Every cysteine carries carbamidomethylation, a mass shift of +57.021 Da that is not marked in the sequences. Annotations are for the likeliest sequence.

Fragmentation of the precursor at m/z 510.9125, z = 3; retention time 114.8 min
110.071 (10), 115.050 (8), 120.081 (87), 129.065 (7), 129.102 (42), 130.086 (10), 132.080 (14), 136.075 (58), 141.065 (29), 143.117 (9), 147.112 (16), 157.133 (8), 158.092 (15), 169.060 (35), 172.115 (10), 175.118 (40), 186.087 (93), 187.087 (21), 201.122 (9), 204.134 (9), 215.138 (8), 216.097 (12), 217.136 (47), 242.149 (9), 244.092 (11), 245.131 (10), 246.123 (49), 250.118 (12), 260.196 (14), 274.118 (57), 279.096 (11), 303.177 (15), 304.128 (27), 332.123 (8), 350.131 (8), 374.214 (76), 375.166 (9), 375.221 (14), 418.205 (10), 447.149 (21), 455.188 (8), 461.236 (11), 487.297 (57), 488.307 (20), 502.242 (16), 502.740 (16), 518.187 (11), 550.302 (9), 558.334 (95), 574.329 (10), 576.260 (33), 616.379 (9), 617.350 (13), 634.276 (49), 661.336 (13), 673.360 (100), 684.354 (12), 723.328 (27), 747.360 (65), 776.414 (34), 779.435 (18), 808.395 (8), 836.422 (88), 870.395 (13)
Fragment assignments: y1 = 147.112 | y2 = 204.134 | y4 = 461.236 | y5 = 576.260 | y6 = 723.328 | y7 = 870.395 | b6 = 661.336 | b7 = 808.395 | y1-18 = 129.102 | y1-17 = 130.086 | imm F = 120.081
Likeliest peptide: KLGM[+15.9949]SQFFDEQGK
Confidence: 90%
Theoretical neutral mass: 1529.7184 Da | Precursor mass error: -1.8 ppm | Bond coverage: 6 of 12 | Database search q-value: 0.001 | Order not shown by the fragments: K1-Q6, E10-Q11

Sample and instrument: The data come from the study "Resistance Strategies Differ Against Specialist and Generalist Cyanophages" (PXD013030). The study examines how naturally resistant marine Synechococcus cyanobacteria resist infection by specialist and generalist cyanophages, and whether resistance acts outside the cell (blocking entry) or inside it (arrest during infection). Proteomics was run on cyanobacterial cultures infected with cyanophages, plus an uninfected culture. Recorded for this sample: organism: Synechococcus; treatment: cyanophage infection. The digesting enzyme was trypsin. The mass spectrometer used was Q Exactive, with HCD as the fragmentation method.